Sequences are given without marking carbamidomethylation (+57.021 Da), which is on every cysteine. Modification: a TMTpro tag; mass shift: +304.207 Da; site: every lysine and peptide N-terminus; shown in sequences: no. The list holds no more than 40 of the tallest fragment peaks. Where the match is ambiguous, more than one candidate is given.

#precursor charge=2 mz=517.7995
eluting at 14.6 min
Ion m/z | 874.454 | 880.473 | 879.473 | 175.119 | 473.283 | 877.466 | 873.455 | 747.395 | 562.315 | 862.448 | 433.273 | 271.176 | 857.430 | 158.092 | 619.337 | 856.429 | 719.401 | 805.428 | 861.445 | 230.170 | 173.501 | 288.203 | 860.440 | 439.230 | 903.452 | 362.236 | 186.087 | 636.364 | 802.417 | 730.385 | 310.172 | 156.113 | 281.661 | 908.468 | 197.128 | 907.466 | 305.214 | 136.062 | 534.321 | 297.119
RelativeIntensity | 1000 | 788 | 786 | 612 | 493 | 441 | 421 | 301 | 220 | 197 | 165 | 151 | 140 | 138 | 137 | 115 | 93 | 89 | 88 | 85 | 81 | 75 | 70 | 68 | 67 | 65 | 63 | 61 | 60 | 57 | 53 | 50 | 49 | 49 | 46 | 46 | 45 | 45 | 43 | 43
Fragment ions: 158.092 = y1-NH3, 175.119 = y1, 271.176 = y2-NH3, 288.203 = y2, 305.214 = cleaved tag, 362.236 = b1, 433.273 = b2, 473.283 = y4, 534.321 = a3, 562.315 = b3, 619.337 = b4, 719.401 = a5, 747.395 = b5
Peptide: GAEGQLR
Conf.: very likely, 85%
Competing matches: GAEGQIR (long shot, 15%)
Mass alone cannot separate the I and L versions.
Calculated mass: 1033.5841 Da; Error: +0.3 ppm; Matched intensity: 33%; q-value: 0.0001; Observed mass: 1033.584 Da

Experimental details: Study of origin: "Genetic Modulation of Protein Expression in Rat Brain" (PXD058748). Sample: Rattus norvegicus. Experimental condition: material: whole brain. Digestion was done with trypsin. Which instrument and fragmentation? Orbitrap Fusion and HCD.